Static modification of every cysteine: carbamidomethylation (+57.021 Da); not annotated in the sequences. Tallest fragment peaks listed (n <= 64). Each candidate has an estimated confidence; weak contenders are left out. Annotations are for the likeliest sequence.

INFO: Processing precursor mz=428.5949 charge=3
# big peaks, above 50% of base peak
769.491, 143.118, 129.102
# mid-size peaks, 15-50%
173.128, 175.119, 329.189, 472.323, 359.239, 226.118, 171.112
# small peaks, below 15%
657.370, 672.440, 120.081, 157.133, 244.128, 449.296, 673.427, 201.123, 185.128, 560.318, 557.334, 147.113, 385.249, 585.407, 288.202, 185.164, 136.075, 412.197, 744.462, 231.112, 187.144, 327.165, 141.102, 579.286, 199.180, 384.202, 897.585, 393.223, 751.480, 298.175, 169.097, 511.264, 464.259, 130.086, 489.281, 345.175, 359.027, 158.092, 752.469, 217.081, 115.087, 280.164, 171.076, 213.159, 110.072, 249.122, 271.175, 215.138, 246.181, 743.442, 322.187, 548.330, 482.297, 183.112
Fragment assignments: y1 +R = 175.119 | y2 +L = 288.202 | y3 +A = 359.239 | y4 +I = 472.323 | y5 +I = 585.407 | y6 +S = 672.440 | y7 +P = 769.491 | y7²⁺ = 385.249 | y8 +K = 897.585 | y8²⁺ = 449.296 | y10²⁺ +TD = 557.334 | b2 +AV = 171.112 | y1-NH3 = 158.092 | y2-NH3 = 271.175 | y7-H2O = 751.480 | y7-NH3 = 752.469 | y10-H2O²⁺ = 548.330 | a2 = 143.118 | internal IA-CO = 157.133 | internal VT-CO = 173.128 | internal VT-H2O = 183.112 | internal IA = 185.128 | internal VT = 201.123 | internal TD = 217.081 | internal DK = 244.128 | internal PSI-H2O = 280.164 | internal PSI = 298.175 | internal TDK-H2O = 327.165 | internal TDK = 345.175 | internal PSIIA = 482.297
Match: AVTDKPSIIALR
Estimated probability: 0.99
Elemental formula: C57H102N16O17
Precursor error: +1.5 ppm
Matched intensity: 62%
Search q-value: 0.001
Order not shown by the fragments: A1-V2, T3-D4

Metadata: Sample conditions: organism: Homo sapiens; material: ancient dental calculus; protein fraction: insoluble (GuHCl). Proteins were proteolysed with trypsin.